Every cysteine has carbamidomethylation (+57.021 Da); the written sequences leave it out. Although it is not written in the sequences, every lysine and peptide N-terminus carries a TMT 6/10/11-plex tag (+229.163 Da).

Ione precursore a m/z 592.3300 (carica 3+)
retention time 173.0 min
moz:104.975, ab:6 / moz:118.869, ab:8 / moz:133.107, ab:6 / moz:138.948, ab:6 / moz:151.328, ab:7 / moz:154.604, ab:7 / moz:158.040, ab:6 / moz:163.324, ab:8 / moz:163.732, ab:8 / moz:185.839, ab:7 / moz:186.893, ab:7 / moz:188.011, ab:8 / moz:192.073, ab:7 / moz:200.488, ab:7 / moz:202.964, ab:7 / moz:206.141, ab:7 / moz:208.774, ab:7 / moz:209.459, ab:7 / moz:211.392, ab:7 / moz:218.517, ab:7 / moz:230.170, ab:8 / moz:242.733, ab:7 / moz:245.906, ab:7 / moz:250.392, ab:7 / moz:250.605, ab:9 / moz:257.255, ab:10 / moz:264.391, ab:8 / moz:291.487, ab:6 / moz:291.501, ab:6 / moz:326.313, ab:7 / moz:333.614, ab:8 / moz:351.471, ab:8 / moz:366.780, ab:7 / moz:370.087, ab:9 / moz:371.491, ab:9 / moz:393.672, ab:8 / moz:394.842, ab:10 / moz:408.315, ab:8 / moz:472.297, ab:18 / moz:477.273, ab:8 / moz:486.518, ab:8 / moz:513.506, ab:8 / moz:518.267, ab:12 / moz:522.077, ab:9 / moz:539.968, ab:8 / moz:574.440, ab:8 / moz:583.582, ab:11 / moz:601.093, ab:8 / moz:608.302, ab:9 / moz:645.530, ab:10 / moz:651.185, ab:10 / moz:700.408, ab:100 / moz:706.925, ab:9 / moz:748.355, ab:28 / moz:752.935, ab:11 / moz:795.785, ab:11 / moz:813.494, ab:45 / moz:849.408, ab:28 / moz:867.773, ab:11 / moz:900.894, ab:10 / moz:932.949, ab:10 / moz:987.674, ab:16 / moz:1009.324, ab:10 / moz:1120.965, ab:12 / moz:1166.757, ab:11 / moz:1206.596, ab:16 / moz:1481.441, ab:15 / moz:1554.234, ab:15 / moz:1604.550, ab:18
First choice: ELLDLITTEQQSR (confident)
Mods: only the fixed ones
Calculated monoisotopic mass: 1773.9675 Da
Matched intensity: 31%
Bonds covered: 6 of 12
Protein's organism: Mytilus galloprovincialis
Neutral mass: 1773.968 Da
Residues whose order the peaks leave open: E1-L2, L3-D4, T8-E9, Q10-R13
Fragment annotation: {"b4": 700.408, "b5": 813.494, "y6": 748.355, "y7": 849.408, "b2": 472.297, "y4": 518.267, "cleaved tag": 230.170}

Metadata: The sample originates from Mytilus galloprovincialis. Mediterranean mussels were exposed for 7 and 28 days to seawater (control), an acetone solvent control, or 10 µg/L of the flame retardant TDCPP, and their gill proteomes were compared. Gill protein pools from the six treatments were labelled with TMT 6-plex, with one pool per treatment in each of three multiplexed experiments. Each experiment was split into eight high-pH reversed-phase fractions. Sample details: run type: fraction series; material: gills; mixed conditions: control, solvent control (acetone) and TDCPP 10 µg/L at 7 and 28 days; extract: high pH reversed-phase peptide fraction; fraction: fraction 4. Proteins were proteolysed with trypsin. The instrument used was LTQ Orbitrap Elite.